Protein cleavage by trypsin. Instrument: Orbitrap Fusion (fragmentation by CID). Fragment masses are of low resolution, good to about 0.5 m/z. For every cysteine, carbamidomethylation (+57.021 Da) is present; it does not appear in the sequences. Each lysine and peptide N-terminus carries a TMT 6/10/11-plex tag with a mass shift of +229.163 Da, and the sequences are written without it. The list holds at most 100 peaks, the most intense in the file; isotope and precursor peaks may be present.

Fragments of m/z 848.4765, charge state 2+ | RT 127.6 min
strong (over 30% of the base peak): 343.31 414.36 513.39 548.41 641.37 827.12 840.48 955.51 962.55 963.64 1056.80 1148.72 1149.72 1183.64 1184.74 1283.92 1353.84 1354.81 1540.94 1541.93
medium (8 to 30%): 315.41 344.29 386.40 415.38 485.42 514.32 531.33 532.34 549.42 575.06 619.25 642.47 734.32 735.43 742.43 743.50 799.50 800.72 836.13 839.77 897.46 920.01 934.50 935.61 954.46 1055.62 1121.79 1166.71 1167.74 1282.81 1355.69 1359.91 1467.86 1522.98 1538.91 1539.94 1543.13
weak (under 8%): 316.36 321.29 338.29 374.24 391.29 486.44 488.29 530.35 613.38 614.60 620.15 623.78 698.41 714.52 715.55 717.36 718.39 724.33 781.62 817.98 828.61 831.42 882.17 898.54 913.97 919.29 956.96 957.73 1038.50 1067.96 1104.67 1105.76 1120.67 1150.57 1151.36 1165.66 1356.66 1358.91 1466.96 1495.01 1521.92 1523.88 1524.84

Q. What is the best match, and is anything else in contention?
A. LAVQTGYWPLYR
Chance of being right: 99%

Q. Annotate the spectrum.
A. b2 414.36; b1 343.31; b3 513.39; b7 962.55; y4 548.41; b4 641.37; b8 1148.72; y9 1183.64; y11 1353.84; y7 954.46; prec-H2O^2 839.77; y4-NH3 531.33; y10 1282.81; y8 1055.62; b4 M+1 642.47; b5 742.43; a1 315.41; b6 799.50; b3 M+1 514.32; y4 M+1 549.42; y5 734.32; b2 M+1 415.38; b5 M+1 743.50; y9-NH3 1166.71; a3 485.42; y4-NH3 M+1 532.34; y6 897.46; a2 386.40; y2-NH3 321.29; y6 M+1 898.54; a8 1120.67; y5-NH3 717.36; b10 1358.91; b11 1521.92; a5 714.52; y4-H2O 530.35; a4 613.38; b6-H2O 781.62; y9-H2O 1165.66; y2 338.29; y8-NH3 1038.50

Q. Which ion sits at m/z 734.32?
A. m/z 734.32 is identified as y5, representing the last 5 residues (WPLYR), charge 1+.

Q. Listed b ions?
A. b1, b2, b3, b4, b5, b6, b7, b8, b10 and b11.

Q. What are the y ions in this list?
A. y2, y4, y5, y6, y7, y8, y9, y10 and y11.